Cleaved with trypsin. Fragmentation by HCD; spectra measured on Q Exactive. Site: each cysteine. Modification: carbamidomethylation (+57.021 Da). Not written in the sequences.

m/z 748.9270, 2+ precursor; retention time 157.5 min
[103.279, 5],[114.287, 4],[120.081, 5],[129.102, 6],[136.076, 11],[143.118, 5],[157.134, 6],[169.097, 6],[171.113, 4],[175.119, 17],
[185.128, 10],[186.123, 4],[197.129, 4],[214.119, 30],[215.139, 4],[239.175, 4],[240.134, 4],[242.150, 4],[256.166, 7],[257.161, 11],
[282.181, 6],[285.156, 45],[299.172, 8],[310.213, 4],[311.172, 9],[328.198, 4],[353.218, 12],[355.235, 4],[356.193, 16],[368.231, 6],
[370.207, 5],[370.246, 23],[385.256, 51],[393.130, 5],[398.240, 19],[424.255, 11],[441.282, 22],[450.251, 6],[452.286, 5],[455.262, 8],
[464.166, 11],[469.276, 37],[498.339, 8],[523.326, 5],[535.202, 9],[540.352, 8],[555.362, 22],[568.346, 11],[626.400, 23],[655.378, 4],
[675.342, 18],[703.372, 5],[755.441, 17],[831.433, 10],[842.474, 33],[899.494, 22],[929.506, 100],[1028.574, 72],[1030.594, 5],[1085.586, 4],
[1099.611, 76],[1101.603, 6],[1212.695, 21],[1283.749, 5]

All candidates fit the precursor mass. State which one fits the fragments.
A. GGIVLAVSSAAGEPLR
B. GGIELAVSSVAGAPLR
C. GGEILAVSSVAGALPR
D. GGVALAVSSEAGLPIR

Which one? D, GGVALAVSSEAGLPIR. Matches (b and y ions) = 2 for A, 2 for B, 2 for C and 17 for D.

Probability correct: 99%
Assigned peaks: 143.118: int VA-CO, 157.134: int AL-CO, 171.113: int VA, 175.119: y1, 185.128: int AL, 186.123: a3, 214.119: b3, 242.150: int AGL, 256.166: int ALA, 257.161: a4, 285.156: b4, 355.235: int VALA, 368.231: y3-NH3, 370.246: a5, 385.256: y3, 398.240: b5, 441.282: a6, 469.276: b6, 498.339: y4, 540.352: a7, 555.362: y5, 568.346: b7, 626.400: y6, 655.378: b8, 755.441: y7, 842.474: y8, 929.506: y9, 1028.574: y10, 1099.611: y11, 1212.695: y12